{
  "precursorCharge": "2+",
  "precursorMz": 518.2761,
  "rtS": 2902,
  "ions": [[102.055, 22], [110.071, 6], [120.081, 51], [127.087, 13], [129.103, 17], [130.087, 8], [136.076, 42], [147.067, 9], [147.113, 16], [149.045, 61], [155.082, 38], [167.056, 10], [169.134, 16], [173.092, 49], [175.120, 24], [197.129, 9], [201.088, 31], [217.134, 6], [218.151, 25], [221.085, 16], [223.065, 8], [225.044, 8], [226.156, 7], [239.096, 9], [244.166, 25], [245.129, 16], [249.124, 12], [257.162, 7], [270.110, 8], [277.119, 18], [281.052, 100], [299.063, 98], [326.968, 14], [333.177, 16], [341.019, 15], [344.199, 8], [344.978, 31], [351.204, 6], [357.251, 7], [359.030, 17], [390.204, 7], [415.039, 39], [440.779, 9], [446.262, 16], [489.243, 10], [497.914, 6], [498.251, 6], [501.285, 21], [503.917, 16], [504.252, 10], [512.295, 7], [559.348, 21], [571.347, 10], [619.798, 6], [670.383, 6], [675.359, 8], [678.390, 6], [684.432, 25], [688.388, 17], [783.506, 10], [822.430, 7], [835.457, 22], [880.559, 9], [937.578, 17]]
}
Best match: AEFEILDAK 0.99
Modified residues: none; Molecular formula: C47H74N10O16; Calculated mass: 1034.5284 Da; Matched intensity: 27%; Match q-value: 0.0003; Protein match: Lon protease homolog, mitochondrial (PIM1, P36775); Residues: 1121-1129; Organism: Saccharomyces cerevisiae; Observed mass: 1034.538 Da; Order taken from the database: A1-E2
Peaks accounted for: 147.113 [y1] | 218.151 [y2] | 333.177 [y3] | 446.262 [y4] | 559.348 [y5] | 688.388 [y6] | 835.457 [y7] | 201.088 [b2] | 129.103 [y1-H2O] | 130.087 [y1-NH3] | 670.383 [y6-H2O] | 173.092 [a2] | 390.204 [internal-FEI] | 102.055 [imm(E)] | 120.081 [imm(F)]

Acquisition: The sample material stems from Saccharomyces cerevisiae. Experimental condition: material: mitochondria; genotype: wild type; method: Orbitrap Exploris 480, DDA positive mode. enzyme=trypsin. The technique used to fragment the peptides was HCD.